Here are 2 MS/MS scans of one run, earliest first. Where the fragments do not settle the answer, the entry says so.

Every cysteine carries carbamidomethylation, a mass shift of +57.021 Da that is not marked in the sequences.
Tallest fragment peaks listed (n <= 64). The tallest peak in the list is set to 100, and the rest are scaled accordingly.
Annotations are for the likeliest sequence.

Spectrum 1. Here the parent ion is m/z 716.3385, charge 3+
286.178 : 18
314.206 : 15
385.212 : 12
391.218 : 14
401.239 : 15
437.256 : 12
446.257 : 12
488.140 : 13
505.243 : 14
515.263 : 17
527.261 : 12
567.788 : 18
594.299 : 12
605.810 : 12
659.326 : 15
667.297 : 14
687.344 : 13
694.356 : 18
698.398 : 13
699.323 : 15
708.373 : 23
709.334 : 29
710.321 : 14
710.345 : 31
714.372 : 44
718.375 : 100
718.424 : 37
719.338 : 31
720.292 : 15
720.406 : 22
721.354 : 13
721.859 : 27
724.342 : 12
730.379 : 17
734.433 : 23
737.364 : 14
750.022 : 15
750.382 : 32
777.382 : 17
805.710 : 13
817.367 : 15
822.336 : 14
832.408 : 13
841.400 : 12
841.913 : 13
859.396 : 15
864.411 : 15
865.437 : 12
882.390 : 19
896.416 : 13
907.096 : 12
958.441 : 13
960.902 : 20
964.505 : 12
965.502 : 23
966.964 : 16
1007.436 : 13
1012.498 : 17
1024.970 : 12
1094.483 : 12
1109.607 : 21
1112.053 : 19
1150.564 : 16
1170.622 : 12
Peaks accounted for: -
Sequence: none found

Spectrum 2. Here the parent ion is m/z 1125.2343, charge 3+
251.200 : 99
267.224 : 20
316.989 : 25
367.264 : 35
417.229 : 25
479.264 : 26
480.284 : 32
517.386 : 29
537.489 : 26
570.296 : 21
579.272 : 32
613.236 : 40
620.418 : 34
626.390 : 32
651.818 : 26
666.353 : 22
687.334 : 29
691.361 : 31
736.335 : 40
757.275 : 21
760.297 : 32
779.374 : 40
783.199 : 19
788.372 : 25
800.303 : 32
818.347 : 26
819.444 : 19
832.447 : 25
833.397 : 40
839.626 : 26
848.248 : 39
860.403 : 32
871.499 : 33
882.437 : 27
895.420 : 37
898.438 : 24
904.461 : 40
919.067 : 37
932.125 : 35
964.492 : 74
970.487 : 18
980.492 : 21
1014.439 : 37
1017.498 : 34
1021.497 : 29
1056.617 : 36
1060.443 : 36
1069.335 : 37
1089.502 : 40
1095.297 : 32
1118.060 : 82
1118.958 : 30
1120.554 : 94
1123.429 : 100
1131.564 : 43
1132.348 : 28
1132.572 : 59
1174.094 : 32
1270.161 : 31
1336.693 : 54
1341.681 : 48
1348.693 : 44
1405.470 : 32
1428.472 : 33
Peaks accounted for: -
Sequence: unidentified

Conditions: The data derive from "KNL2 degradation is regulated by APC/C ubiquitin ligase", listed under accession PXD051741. The sample material stems from Arabidopsis thaliana. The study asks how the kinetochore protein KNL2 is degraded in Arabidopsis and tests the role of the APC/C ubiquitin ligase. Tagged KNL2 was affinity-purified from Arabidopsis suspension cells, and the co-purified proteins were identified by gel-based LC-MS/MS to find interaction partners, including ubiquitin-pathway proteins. Experimental condition: extract: IgG bead affinity purification, in-gel tryptic digest. The protein sample was treated with trypsin for digestion. Measurements were performed with maXis as the instrument.